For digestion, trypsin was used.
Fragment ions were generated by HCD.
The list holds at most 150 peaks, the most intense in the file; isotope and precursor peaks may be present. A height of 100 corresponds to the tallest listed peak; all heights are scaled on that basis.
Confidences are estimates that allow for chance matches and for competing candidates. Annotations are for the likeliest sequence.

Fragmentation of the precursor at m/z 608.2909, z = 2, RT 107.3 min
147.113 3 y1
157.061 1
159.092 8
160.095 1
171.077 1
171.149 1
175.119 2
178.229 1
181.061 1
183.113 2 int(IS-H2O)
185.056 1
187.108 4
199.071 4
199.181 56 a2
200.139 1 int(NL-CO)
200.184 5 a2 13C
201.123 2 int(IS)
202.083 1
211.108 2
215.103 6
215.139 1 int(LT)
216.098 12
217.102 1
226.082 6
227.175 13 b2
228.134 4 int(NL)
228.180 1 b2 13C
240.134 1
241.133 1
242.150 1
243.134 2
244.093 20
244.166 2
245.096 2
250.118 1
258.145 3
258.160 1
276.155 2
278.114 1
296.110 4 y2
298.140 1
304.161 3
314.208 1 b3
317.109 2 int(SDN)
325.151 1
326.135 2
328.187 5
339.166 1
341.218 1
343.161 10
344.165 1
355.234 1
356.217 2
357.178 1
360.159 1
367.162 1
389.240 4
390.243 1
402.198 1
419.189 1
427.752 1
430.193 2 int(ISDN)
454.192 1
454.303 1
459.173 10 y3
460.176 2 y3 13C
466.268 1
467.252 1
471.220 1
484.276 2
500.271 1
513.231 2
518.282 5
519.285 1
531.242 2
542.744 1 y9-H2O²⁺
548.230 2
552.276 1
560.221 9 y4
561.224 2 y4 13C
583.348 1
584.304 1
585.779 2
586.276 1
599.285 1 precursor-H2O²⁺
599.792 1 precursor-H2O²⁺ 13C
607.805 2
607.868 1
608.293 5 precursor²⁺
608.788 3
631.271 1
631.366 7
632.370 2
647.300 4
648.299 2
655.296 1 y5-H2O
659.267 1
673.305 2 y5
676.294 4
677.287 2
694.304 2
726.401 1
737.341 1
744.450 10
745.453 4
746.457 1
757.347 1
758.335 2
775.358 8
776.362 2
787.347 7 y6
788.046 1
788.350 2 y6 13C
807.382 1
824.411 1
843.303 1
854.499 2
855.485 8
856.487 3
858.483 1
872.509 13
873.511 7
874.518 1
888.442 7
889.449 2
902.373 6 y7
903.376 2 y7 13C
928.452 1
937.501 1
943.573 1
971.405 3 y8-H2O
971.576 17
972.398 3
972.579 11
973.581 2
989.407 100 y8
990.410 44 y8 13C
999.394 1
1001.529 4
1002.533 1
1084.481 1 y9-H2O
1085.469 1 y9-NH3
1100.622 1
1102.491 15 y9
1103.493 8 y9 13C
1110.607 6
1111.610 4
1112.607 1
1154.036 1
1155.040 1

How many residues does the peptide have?
10 residues long.

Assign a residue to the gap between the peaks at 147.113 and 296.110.
A residue mass of 148.997, that of cysteine (C) with methylthio (MMTS) blocking, matches the observed gap of 148.997.

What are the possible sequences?
IISDNLTYC(mmts)K
Estimated confidence: firm
Apparently also in the isolation window: NEVQLLEIEK [z=2] - b2 244.093, y2 276.155, b3 343.161, y3 389.240, b4 471.220, y4 518.282, b5 584.304, y5 631.366, y6 744.450, y7 872.509, y8 971.576, y9 1100.622